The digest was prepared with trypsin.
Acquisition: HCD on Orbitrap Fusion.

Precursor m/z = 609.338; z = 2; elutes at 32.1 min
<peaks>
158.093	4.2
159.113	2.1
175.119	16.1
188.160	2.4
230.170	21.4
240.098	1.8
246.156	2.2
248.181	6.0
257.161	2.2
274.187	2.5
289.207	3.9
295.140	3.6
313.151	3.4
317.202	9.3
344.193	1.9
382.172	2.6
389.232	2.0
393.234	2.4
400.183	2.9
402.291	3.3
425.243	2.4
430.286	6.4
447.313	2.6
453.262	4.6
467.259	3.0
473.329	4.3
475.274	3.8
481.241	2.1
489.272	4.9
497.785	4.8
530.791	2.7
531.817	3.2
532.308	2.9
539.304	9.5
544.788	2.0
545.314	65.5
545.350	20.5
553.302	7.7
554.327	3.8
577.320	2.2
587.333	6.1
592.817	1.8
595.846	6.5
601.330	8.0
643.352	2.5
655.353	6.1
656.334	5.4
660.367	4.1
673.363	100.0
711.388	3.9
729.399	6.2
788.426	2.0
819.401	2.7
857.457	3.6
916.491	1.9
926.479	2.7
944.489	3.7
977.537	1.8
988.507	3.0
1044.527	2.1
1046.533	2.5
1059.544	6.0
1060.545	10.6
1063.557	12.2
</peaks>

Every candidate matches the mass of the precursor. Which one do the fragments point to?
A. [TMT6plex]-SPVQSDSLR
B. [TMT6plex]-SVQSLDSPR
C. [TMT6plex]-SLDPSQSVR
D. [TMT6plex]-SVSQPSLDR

Option C.

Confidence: very strong, 99%
Explained peaks:
175.119 y1
274.187 y2
673.363 y6
317.202 b1
430.286 b2
545.314 b3
729.399 b5
857.457 b6
944.489 b7
158.093 y1-NH3
257.161 y2-NH3
344.193 y3-NH3
655.353 y6-H2O
656.334 y6-NH3
711.388 b5-H2O
926.479 b7-H2O
289.207 a1
402.291 a2
916.491 a7
295.140 internal PSQ-H2O
313.151 internal PSQ
400.183 internal PSQS
230.170 tag ion